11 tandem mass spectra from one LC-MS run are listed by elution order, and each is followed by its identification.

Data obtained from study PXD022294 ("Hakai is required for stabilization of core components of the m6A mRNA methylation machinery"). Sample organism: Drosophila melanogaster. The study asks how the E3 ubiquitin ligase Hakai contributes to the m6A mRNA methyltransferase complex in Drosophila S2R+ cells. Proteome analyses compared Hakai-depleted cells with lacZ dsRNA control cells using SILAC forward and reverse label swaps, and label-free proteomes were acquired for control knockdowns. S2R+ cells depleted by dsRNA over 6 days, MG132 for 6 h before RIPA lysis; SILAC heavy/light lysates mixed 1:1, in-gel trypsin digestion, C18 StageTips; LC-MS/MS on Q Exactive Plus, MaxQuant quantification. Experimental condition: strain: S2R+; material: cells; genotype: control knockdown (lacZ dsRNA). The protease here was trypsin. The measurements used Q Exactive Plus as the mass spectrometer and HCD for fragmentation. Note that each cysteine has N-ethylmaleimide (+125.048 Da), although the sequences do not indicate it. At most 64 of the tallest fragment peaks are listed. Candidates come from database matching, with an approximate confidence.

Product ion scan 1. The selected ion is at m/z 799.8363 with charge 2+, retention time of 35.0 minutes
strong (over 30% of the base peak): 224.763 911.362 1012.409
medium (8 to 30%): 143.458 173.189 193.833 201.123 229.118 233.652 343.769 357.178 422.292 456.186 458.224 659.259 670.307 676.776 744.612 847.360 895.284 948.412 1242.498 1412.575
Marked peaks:
mz,ion
201.123,a2
229.118,b2
357.178,b3
456.186,y7++
458.224,b4
670.307,b6-H2O
676.776,y11-H2O++
847.360,y7-CH4SO
911.362,y7
948.412,y8-CH4SO
1012.409,y8
1242.498,y10
Possible sequences: {"VEQTETPDM[+15.9949]M[+15.9949]TER": 0.90}
Elemental formula: C62H103N17O28S2
Error: -1.2 ppm
Bonds covered: 5 of 12
Observed mass: 1597.658 Da
Residues the ladder does not order: V1-E2, P7-R13

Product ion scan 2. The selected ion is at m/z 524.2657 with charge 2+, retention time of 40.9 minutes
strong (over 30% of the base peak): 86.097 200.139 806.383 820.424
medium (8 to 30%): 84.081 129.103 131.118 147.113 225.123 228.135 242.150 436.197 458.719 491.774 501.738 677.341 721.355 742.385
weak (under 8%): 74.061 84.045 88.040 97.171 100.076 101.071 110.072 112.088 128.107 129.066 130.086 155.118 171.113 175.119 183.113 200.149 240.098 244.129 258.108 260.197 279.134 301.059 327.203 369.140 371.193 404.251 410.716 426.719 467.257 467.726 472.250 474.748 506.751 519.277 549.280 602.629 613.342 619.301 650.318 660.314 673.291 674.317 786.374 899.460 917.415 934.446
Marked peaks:
mz,ion
84.045,Imm-E-H2O
86.097,Imm-L/I
101.071,Imm-Q
112.088,Imm-R-NH3
175.119,y1
225.123,b2-NH3
242.150,b2
371.193,b3
436.197,y3
458.719,y7-H2O++
467.726,y7++
549.280,y4
613.342,y5-CH4SO
660.314,y5-NH3
677.341,y5
742.385,y6-CH4SO
806.383,y6
917.415,y7-NH3
934.446,y7
Possible sequences: {"IQEQLNM[+15.9949]R": 0.99}
Elemental formula: C42H74N14O15S
Error: -1.0 ppm
Bonds covered: 6 of 7
Observed mass: 1046.517 Da
Residues the ladder does not order: N6-M7
Probably mixed in: NIVAMDKEK, charge 2, m/z 524.28; its peaks: y1 147.113, b2 228.135, b3 327.203, y3 404.251, y4 519.277, y5 650.318, y6 721.355, y7 820.424

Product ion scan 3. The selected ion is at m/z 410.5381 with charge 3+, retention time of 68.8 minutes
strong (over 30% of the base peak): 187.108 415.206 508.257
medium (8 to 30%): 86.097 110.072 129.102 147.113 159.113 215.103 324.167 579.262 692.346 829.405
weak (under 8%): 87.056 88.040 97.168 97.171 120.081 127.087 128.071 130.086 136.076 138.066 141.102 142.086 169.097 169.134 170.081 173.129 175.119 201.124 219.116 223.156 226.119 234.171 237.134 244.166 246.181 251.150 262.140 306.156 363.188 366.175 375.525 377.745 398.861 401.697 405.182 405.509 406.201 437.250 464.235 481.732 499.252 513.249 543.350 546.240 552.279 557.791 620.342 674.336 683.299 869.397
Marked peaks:
mz,ion
86.097,Imm-L/I
88.040,a1
110.072,Imm-H
129.102,y1-H2O
130.086,y1-NH3
147.113,y1
187.108,a2
215.103,b2
223.156,int HI-CO
237.134,int VH
251.150,int HI
262.140,y2
306.156,int SVH-H2O
324.167,int SVH
363.188,y3
366.175,int HID
406.201,y7-H2O++
415.206,y7++
437.250,int SVHI
464.235,y4
499.252,y9-H2O++
508.257,y9++
557.791,y10++
579.262,y5
674.336,y6-H2O
692.346,y6
829.405,y7
Possible sequences: {"DVSVHIDTTDK": 0.99}
Elemental formula: C51H84N14O21
Error: -0.9 ppm
Bonds covered: 9 of 10
Observed mass: 1228.592 Da
Residues the ladder does not order: S3-V4

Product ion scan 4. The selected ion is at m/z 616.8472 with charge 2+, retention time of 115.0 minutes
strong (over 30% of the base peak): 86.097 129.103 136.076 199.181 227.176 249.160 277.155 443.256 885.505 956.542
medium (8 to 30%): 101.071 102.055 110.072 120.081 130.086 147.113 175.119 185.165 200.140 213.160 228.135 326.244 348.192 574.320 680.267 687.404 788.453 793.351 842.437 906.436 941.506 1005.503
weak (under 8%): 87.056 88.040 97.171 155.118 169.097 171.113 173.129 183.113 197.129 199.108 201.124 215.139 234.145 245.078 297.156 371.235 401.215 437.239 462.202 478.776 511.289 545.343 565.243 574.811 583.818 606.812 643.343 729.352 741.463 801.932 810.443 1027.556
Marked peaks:
mz,ion
86.097,Imm-L/I
102.055,Imm-E
129.103,y1-H2O
130.086,y1-NH3
136.076,Imm-Y
147.113,y1
169.097,int AP
171.113,int LG
197.129,int TL-H2O
199.108,int PT
215.139,int TL
249.160,a2
277.155,b2
348.192,b3
443.256,y9++
478.776,y10++
511.289,int PTLGAA
574.320,y6
687.404,y7
788.453,y8
885.505,y9
956.542,y10
Possible sequences: {"YLAPTLGAAVEK": 0.99}
Elemental formula: C57H93N13O17
Error: -1.1 ppm
Bonds covered: 6 of 11
Observed mass: 1231.680 Da
Residues the ladder does not order: Y1-L2, G7-E11

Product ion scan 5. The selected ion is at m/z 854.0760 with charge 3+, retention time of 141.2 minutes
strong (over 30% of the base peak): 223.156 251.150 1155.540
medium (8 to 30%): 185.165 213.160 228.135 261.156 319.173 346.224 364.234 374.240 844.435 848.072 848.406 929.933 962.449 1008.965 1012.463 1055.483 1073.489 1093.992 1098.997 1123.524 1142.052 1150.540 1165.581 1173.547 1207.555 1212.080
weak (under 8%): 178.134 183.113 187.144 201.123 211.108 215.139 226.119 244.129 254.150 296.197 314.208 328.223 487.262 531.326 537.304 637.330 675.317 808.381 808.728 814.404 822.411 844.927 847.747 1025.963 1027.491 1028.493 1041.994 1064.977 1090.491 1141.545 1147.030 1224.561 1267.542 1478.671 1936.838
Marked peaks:
mz,ion
183.113,int LS-H2O
201.123,int LS
223.156,a2
228.135,int LN
244.129,y2-NH3
251.150,b2
261.156,y2
296.197,int LLS-H2O
314.208,int LLS
319.173,b6++
346.224,b3-H2O
364.234,b3
374.240,y3
537.304,y4
637.330,b6
848.072,precursor-H2O+++
848.406,precursor-NH3+++
962.449,y14++
1012.463,b16++
1055.483,y16++
1090.491,y17-NH3++
1093.992,b17++
1098.997,y17++
1147.030,y18-NH3++
1150.540,b18++
1155.540,y18++
1207.555,b19++
1212.080,y19++
Possible sequences: {"HLLSADTKEEREEWCAYLNK": 0.90}
Elemental formula: C112H170N30O37S
Error: -0.1 ppm
Bonds covered: 9 of 19
Observed mass: 2559.206 Da
Residues the ladder does not order: A5-D6, T7-A16

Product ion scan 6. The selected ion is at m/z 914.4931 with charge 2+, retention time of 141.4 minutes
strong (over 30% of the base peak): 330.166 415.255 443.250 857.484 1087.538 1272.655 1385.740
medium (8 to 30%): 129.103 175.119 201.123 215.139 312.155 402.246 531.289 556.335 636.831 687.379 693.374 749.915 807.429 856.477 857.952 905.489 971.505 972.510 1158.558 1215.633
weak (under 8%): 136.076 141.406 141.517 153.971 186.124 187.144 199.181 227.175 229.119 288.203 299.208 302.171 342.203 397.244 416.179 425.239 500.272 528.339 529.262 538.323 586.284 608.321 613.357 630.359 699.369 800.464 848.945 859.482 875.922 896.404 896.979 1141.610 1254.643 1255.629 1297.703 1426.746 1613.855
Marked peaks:
mz,ion
175.119,y1
186.124,int GK
187.144,a2
199.181,int II-CO
201.123,int DI-CO
215.139,b2
227.175,int II
229.119,int DI
288.203,y2
299.208,int IGK
302.171,a3
312.155,b3-H2O
330.166,b3
342.203,int DII
402.246,y3
415.255,a4
416.179,int GKDD
425.239,b4-H2O
443.250,b4
528.339,a5
531.289,y4
538.323,b5-H2O
556.335,b5
608.321,y11++
613.357,b6
630.359,y5
636.831,y12++
687.379,y6
693.374,y13++
749.915,y14++
800.464,y7
807.429,y15++
848.945,y16-H2O++
856.477,b8
857.484,y8
857.952,y16++
905.489,precursor-H2O++
971.505,b9
972.510,y9
1087.538,y10
1141.610,b11
1215.633,y11
1254.643,y12-H2O
1255.629,y12-NH3
1272.655,y12
1297.703,b13
1385.740,y13
1426.746,b14
1613.855,y15
Possible sequences: {"ITDIIGKDDGLGVENLR": 0.99}
Elemental formula: C78H134N22O28
Error: -1.2 ppm
Bonds covered: 16 of 16
Observed mass: 1826.972 Da
Residues the ladder does not order: none

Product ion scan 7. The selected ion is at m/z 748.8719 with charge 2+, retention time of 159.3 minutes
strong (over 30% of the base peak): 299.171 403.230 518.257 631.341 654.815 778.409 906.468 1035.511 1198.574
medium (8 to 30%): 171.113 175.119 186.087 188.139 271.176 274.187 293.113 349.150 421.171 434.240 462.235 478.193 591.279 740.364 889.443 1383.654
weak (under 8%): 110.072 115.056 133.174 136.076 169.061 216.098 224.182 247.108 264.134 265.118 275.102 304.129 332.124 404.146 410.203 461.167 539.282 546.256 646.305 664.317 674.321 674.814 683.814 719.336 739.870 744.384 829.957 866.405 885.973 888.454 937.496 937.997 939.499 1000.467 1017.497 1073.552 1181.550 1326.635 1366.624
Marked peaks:
mz,ion
136.076,Imm-Y
171.113,b2
175.119,y1
186.087,int GQ
265.118,int YE-CO
271.176,a3
274.187,y2
275.102,int YE-H2O
293.113,int YE
299.171,b3
349.150,int GQY
403.230,y3
421.171,int QYE
434.240,a4
462.235,b4
478.193,int GQYE
518.257,y4
591.279,b5
631.341,y5
654.815,y10-H2O++
683.814,y11-NH3++
719.336,b6
739.870,precursor-H2O++
740.364,precursor-NH3++
778.409,y6
866.405,b7
888.454,y7-H2O
889.443,y7-NH3
906.468,y7
1017.497,y8-H2O
1035.511,y8
1181.550,y9-NH3
1198.574,y9
1326.635,y10
1366.624,y11-NH3
1383.654,y11
Possible sequences: {"IGQYEQFLDEVR": 0.99}
Elemental formula: C67H101N17O22
Error: -1.0 ppm
Bonds covered: 11 of 11
Observed mass: 1495.729 Da
Residues the ladder does not order: none

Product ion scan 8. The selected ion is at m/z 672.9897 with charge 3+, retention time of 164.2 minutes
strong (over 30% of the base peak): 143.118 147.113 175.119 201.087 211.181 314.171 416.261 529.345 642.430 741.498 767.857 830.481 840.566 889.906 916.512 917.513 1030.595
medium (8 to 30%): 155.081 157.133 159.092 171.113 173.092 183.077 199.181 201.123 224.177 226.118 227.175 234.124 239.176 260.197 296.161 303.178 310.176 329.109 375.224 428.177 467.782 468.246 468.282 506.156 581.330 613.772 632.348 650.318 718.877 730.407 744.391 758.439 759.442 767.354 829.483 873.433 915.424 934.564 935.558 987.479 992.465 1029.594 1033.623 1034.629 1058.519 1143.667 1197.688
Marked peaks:
mz,ion
143.118,a2
147.113,y1
159.092,Imm-W
171.113,b2
468.246,y4
581.330,y5
744.391,y6
873.433,y7
915.424,y15-NH3++
987.479,y8
1058.519,y9
Possible sequences: {"GIEEKESWANEYLSSFK": 0.99}
Elemental formula: C91H133N21O31
Error: -0.2 ppm
Bonds covered: 8 of 16
Observed mass: 2015.947 Da
Residues the ladder does not order: G1-I2, E3-W8, S14-F16

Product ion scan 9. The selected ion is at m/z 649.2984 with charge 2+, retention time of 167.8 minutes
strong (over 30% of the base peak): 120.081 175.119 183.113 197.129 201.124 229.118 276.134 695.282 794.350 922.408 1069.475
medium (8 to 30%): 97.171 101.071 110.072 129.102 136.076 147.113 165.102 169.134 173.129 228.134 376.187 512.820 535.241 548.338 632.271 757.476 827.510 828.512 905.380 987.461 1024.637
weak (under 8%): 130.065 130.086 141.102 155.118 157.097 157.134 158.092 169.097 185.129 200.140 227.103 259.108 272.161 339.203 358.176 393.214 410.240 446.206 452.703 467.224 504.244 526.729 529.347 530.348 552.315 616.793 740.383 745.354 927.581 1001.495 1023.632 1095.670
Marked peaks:
mz,ion
101.071,Imm-Q
120.081,Imm-F
136.076,Imm-Y
158.092,y1-NH3
175.119,y1
200.140,int QV-CO
201.124,a2
228.134,int QV
229.118,b2
276.134,int FQ
358.176,b3-H2O
376.187,b3
452.703,y6-H2O++
467.224,y3
504.244,b4
526.729,y7-NH3++
535.241,y7++
695.282,y4
794.350,y5
905.380,y6-NH3
922.408,y6
1069.475,y7
Possible sequences: {"DLFQVCYER": 0.99}
Elemental formula: C58H84N14O18S
Error: +1.1 ppm
Bonds covered: 6 of 8
Observed mass: 1296.582 Da
Residues the ladder does not order: D1-L2, Y7-E8
Probably mixed in: SIAPVANIVAIAR, charge 2, m/z 647.90; its peaks: b3 272.161, y5 529.347, y8 827.510, y10 1023.632

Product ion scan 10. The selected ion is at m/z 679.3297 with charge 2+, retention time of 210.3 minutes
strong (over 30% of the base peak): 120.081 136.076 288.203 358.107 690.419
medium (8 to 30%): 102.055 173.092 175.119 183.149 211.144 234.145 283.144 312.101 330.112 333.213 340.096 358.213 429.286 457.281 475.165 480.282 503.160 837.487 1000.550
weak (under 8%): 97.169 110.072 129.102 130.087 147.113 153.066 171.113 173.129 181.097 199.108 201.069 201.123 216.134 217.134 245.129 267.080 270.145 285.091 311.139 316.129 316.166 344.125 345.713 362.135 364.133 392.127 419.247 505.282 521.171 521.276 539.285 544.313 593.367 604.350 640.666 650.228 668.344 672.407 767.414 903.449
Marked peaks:
mz,ion
102.055,a1
120.081,Imm-F
129.102,y1-H2O
130.087,y1-NH3
136.076,Imm-Y
147.113,y1
183.149,int PI-CO
211.144,int PI
216.134,y2-H2O
217.134,int FP-CO
234.145,y2
245.129,int FP
283.144,int YF-CO
311.139,int YF
330.112,a2
333.213,y3
340.096,b2-H2O
345.713,y6++
358.107,b2
358.213,int FPI
364.133,int CY-CO
392.127,int CY
419.247,y7++
457.281,int PIFV
480.282,y4
503.160,b3-H2O
505.282,int FPIF
521.171,b3
521.276,int YFPI
544.313,int PIFVS
593.367,y5
650.228,b4-H2O
672.407,y6-H2O
690.419,y6
837.487,y7
1000.550,y8
Possible sequences: {"ECYFPIFVSK": 0.99}
Elemental formula: C66H92N12O17S
Error: +1.8 ppm
Bonds covered: 8 of 9
Observed mass: 1356.645 Da
Residues the ladder does not order: E1-C2

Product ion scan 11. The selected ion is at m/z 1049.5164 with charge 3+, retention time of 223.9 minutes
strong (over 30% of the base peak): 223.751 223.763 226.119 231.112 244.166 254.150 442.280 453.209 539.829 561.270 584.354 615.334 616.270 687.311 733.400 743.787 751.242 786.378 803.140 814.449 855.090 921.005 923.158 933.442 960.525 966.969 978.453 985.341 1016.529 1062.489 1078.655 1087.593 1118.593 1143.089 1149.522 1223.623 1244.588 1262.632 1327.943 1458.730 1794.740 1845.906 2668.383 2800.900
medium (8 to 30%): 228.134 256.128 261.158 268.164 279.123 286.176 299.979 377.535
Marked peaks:
mz,ion
268.164,int TIA-H2O
286.176,int TIA
453.209,y3
616.270,y4
687.311,y5
786.378,y6
933.442,y7
1062.489,y8
1078.655,b10-H2O
1149.522,y9
Possible sequences: {"LVLEQVVTTIASVADTCESEFVAYYDR": 0.90}
Elemental formula: C140H216N32O48S
Error: +3.4 ppm
Bonds covered: 7 of 26
Observed mass: 3145.527 Da
Residues the ladder does not order: L1-E18, Y25-R27